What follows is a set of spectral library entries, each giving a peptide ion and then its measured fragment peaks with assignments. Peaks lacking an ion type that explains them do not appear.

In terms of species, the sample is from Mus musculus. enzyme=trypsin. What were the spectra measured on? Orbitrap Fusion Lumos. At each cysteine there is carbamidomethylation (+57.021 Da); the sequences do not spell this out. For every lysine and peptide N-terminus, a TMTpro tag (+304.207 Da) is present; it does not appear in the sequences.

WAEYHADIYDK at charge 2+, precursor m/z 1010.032
110.072 255 imm. H
136.076 316 imm. Y
305.216 666 whole tag
451.323 858 y1
463.299 381 a1
491.295 674 b1
562.343 418 b2
691.380 999 b3
729.408 235 y3
842.501 342 y4
854.447 570 b4
963.506 289 a5
991.508 386 b5
1062.551 232 b6
1177.568 465 b7
ID confidence: very strong, 99%

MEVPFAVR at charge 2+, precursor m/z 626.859
102.056 90 imm. E
104.053 53 imm. M
112.087 76 imm. R-NH3
120.081 234 imm. F
158.093 180 y1-NH3
175.120 954 y1
257.161 113 y2-NH3
274.189 82 y2
305.216 207 whole tag
316.167 526 PFA internal
328.200 173 y3-NH3
345.225 64 y3
408.266 63 a1
415.236 245 VPFA internal
436.259 159 b1
565.299 592 b2
572.321 478 y5-NH3
589.349 475 y5
636.369 187 a3
664.369 999 b3
671.388 92 y6-NH3
688.417 636 y6
817.463 143 y7
880.496 50 a5
908.488 159 b5
979.526 92 b6
ID confidence: very strong, 99%

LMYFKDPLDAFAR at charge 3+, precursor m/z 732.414
104.054 11 imm. M
112.088 22 imm. R-NH3
120.081 65 imm. F
136.077 35 imm. Y
158.094 29 y1-NH3
175.120 155 y1
191.119 22 AF-CO internal
219.114 17 AF internal
229.130 47 y2-NH3
246.158 27 y2
305.215 81 whole tag
326.171 55 DPL internal
390.308 54 a1
393.225 29 y3
397.210 35 PLDA internal
418.301 136 b1
464.264 437 y4
544.279 15 PLDAF internal
549.342 78 b2
562.263 22 y5-NH3
579.292 27 y5
615.312 16 PLDAFA internal
646.396 30 b5++
684.409 18 a3
695.405 20 FKD internal
703.906 105 b6++
712.407 52 b3
771.425 30 y7-H2O
772.399 44 y7-NH3
789.429 999 y7
858.471 28 YFKD internal
859.473 34 b4
866.490 36 b9++
887.430 22 y8-NH3
904.462 39 y8
1336.758 15 y9
ID confidence: very strong, 99%